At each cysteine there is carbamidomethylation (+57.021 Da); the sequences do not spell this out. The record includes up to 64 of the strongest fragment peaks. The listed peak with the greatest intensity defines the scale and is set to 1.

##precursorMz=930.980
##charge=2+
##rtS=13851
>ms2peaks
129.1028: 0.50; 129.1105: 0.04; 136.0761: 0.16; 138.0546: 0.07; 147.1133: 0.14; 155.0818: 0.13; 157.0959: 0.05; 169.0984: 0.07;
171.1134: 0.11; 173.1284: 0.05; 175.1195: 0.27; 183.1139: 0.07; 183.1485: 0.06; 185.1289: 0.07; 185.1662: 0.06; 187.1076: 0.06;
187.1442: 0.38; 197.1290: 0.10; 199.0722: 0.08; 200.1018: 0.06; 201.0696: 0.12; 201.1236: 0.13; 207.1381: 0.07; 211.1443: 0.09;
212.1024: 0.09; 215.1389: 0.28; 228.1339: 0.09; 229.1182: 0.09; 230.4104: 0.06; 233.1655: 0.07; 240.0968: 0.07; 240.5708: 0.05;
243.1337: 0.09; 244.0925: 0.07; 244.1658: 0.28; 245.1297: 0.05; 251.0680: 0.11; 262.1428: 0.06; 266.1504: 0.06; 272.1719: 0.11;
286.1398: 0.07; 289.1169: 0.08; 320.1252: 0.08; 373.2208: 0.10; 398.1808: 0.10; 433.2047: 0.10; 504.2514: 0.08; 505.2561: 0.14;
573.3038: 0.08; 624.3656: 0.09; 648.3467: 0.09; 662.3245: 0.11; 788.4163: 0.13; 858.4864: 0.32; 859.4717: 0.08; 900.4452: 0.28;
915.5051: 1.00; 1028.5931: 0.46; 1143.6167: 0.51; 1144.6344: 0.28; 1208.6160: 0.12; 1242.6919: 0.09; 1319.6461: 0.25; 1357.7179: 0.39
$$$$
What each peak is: 175.1195 y1, 272.1719 y2, 286.1398 int(DLG), 320.1252 int(GFD), 373.2208 y3, 504.2514 b5, 648.3467 y5, 858.4864 y7, 915.5051 y8, 1028.5931 y9, 1143.6167 y10, 1242.6919 y11, 1357.7179 y12
Potential peptides:
1. ADLGFDVDIGPLFQTPR 99%
Formula: C85H129N21O26
Theoretical neutral mass: 1859.9418 Da
Intensity explained: 37%
Backbone bonds with an ion: 10 of 16
Measured neutral mass: 1859.945 Da
Stretches of unproven order: A1-F5, P11-L12, F13-Q14

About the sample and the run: Taxonomy: Homo sapiens. Experimental condition: material: colon mucosa biopsy (sigmoid); clinical group: ulcerative colitis (non-inflamed tissue); method: nanoLC C18, Q Exactive Plus, positive DDA, label-free. Acquired with HCD fragmentation.